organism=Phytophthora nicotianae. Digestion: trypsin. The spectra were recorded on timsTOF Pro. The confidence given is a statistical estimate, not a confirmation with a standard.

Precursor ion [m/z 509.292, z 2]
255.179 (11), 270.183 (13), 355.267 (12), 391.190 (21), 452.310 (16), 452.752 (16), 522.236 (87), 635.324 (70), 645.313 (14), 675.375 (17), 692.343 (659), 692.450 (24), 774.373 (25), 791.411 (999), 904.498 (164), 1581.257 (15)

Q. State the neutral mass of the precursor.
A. First m/z − 1.00728, then × 2: 1016.569 Da.

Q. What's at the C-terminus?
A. Arginine, i.e. R.

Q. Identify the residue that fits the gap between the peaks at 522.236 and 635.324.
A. Delta = 113.088; match: leucine or isoleucine (L/I) (residue mass 113.084).

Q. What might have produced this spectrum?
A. ILVGLMSER, 99%

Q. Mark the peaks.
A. 791.411 [y7] | 692.343 [y6] | 904.498 [y8] | 522.236 [y4] | 635.324 [y5] | 452.752 [y8^2] | 270.183 [internal LVG]

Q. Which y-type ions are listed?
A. y4, y5, y6, y7 and y8.

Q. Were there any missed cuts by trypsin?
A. The peptide contains none.

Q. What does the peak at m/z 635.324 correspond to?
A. The peak at m/z 635.324 is assigned to y5, which represents the last 5 residues (LMSER), charge 1+.

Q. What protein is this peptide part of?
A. ABC transporter domain-containing protein (L914_07844, W2NIB9), residues 443 to 451 (not unique: other genes encoding it, 4).